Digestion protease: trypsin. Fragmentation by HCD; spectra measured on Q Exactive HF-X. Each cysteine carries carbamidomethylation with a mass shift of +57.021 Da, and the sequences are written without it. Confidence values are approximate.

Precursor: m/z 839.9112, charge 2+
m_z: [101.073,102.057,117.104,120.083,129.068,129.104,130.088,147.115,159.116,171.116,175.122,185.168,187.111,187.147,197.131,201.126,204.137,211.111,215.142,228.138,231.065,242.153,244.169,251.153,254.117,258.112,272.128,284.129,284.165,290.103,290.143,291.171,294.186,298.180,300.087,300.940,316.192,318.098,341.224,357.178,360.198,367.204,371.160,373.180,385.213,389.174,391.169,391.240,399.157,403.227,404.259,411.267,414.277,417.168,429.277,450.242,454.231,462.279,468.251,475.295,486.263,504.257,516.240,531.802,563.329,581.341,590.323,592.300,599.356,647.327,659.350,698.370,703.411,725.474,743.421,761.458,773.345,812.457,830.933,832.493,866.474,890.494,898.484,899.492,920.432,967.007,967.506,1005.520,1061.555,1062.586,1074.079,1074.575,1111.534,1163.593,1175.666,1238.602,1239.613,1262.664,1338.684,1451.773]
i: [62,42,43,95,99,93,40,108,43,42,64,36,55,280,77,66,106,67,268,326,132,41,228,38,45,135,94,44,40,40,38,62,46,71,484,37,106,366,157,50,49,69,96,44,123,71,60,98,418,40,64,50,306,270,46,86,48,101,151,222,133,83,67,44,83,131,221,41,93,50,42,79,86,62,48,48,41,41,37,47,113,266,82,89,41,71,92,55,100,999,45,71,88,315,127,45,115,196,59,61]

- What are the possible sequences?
  DDSVVTGDPMSIAFPK
Certainty: probable

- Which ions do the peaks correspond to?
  [(120.083, "immonium F"), (129.104, "y1-H2O"), (130.088, "y1-NH3"), (147.115, "y1"), (231.065, "b2"), (244.169, "y2"), (290.103, "a3"), (300.087, "b3-H2O"), (318.098, "b3"), (371.160, "TGDP internal"), (373.180, "VTGD internal"), (389.174, "a4"), (391.240, "y3"), (399.157, "b4-H2O"), (417.168, "b4"), (462.279, "y4"), (516.240, "b5"), (647.327, "PMSIAF internal"), (890.494, "y8"), (1005.520, "y9"), (1163.593, "y11"), (1262.664, "y12")]
Apparently also in the isolation window: IGADFLYSLGTLHDR/2 at m/z 839.44, with b2 171.116, y1 175.122, b3 242.153, b5 504.257, y6 698.370, y8 898.484, y9 1061.555